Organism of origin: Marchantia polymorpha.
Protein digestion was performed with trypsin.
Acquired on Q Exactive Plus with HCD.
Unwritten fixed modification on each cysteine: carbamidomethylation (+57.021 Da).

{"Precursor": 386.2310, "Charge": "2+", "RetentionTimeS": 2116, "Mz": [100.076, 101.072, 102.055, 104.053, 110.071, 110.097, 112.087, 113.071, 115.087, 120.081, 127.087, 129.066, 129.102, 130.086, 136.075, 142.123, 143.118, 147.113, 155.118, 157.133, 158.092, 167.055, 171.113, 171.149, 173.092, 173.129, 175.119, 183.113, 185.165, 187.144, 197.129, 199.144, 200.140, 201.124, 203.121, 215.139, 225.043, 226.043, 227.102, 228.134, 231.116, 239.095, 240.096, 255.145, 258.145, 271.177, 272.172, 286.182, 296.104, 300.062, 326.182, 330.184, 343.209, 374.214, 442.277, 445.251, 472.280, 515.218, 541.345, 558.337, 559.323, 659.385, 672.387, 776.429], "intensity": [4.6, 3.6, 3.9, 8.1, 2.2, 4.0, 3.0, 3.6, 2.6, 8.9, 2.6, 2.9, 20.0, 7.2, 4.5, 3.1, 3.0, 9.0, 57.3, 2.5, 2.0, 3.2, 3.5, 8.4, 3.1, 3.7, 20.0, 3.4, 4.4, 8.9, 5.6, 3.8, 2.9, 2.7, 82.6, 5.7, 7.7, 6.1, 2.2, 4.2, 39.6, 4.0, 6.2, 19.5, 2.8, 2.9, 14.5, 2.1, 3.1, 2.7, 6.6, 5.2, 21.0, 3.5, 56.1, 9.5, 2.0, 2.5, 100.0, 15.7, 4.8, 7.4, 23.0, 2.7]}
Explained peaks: 541.35: y5; 203.12: a2; 442.28: y4; 231.12: b2; 672.39: y6; 343.21: y3; 175.12: y1; 255.15: y2-NH3; 272.17: y2; 171.15: internal VV-CO; 104.05: M immonium; 326.18: y3-NH3; 330.18: b3; 199.14: internal VV; 171.11: internal VA; 112.09: R-NH3 immonium; 143.12: internal VA-CO; 271.18: y5^2+; 158.09: y1-NH3
Best candidate: VMVVAPR (high, 99%)
Modified residues: none | Molecular formula: C34H62N10O8S | Monoisotopic mass: 770.4473 Da | Share of listed intensity explained: 61% | Cleavages seen: 6 of 6 | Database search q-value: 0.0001 | Precursor neutral mass: 770.447 Da | Residues the ladder does not order: none